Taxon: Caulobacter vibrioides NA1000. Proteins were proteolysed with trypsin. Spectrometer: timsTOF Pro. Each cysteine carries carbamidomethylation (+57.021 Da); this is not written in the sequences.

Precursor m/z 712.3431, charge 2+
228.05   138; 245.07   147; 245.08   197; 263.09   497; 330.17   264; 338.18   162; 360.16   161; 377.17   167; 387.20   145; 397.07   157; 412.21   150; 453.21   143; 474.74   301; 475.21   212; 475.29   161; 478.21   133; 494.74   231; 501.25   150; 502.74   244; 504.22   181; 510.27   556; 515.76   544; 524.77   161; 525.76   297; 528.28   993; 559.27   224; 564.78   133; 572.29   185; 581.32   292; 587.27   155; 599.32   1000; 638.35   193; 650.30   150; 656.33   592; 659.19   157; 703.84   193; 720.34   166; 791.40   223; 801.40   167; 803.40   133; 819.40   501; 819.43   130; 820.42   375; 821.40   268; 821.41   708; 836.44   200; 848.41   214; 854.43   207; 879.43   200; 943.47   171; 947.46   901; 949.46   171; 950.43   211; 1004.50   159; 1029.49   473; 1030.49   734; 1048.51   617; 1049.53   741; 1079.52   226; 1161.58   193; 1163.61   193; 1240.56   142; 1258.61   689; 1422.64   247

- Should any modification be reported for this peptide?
  No, none to report.

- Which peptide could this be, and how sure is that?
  {"VPMTVAGYQTLDE": "98%"}

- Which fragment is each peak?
  y(2)-H2O	245.08
y(2)	263.09
TLD internal	330.17
b(5)-H2O	510.27
b(5)	528.28
b(6)-H2O	581.32
y(5)-H2O	587.27
b(6)	599.32
b(7)	656.33
prec-NH3^2	703.84
a(8)	791.40
b(8)-H2O	801.40
b(8)	819.40
b(9)	947.46
b(10)-H2O	1030.49
b(10)	1048.51
b(11)	1161.58
b(12)-H2O	1258.61

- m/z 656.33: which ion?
  That's b(7) at m/z 656.33, in other words the first 7 residues (VPMTVAG), charge 1+.

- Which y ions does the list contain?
  y2.